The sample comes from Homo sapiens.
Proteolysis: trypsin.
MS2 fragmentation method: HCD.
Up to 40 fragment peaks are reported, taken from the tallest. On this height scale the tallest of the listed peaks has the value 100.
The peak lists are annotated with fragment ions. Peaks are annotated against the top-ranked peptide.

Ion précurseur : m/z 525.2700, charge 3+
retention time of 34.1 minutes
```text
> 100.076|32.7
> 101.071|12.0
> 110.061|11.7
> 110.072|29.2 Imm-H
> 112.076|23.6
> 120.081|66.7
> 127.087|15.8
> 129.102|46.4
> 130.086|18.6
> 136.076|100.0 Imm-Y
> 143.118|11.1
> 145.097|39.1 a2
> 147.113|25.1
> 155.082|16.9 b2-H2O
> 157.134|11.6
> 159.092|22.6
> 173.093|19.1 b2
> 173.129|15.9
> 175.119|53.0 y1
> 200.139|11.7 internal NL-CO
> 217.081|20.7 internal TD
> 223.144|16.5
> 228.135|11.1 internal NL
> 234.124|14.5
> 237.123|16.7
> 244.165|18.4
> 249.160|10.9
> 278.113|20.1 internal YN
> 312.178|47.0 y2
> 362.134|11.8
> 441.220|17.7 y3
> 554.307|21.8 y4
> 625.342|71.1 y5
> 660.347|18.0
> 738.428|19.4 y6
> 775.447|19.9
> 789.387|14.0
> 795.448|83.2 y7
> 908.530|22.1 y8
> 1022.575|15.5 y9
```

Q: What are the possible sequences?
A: ATDTYNLGIALEHR
Probability: 99%

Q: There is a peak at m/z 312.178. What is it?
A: That's y2 at m/z 312.178, in other words the last 2 residues (HR), charge 1+.

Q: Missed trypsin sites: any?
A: The peptide contains none.